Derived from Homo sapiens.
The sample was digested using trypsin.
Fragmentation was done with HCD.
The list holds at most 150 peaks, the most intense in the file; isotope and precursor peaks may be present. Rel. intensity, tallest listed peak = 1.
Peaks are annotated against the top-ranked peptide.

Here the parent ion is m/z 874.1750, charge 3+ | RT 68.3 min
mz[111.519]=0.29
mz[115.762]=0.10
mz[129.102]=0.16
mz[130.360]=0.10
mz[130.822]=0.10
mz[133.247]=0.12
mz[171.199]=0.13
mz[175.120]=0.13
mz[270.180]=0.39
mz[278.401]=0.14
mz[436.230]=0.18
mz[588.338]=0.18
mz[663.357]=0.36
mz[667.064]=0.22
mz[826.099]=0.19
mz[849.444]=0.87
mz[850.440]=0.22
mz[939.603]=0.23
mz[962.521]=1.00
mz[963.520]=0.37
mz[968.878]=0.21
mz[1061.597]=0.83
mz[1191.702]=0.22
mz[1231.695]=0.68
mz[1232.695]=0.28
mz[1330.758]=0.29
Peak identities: 175.120 = y1, 436.230 = y3, 663.357 = y5, 849.444 = y6, 962.521 = y7, 1061.597 = y8, 1231.695 = y10, 1330.758 = y11, 270.180 = b3, 1191.702 = b10, 129.102 = a2, 850.440 = y6 13C, 963.520 = y7 13C, 1232.695 = y10 13C
Peptide call: GVIFYLRDKVVVGIVLWNIFNR - probable
Mods: none; Explained intensity: 75%; Bond coverage: 10 of 21; Taxon: Homo sapiens